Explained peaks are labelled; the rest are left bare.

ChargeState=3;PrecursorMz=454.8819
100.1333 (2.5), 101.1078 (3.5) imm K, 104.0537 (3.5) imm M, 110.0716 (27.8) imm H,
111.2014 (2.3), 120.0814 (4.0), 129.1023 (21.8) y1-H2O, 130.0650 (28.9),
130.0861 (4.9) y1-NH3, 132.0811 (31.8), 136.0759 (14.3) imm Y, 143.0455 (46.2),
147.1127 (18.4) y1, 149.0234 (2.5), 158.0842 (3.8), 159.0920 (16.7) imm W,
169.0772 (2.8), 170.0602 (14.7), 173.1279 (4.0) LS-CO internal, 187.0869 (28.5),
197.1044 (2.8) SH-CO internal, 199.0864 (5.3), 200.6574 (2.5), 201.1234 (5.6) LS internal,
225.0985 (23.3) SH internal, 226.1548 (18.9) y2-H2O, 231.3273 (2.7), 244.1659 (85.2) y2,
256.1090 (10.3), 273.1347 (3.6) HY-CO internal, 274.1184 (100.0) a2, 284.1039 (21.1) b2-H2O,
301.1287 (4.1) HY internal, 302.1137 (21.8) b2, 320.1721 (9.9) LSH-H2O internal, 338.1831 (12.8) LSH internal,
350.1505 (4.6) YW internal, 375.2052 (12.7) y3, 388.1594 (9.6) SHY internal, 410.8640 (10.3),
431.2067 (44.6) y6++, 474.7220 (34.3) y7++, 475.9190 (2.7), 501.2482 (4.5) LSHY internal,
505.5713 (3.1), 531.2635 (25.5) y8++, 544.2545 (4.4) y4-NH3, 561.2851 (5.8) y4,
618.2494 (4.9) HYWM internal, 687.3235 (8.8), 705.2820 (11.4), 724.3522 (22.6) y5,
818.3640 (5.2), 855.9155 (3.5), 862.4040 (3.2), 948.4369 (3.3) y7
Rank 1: DWLSHYWMPK
Probability: 0.99
Mods: none | Chemical formula: C66H87N15O15S | Precursor mass error: +0.9 ppm | Share of listed intensity explained: 72% | Bonds covered: 8 of 9 | From protein: Asparagine synthetase [glutamine-hydrolyzing] (ASNS, P08243) | Protein positions: 531-540 | Neutral mass: 1361.624 Da | Order taken from the database: D1-W2

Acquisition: The sample originates from Homo sapiens. For these spectra the fragmentation method was HCD.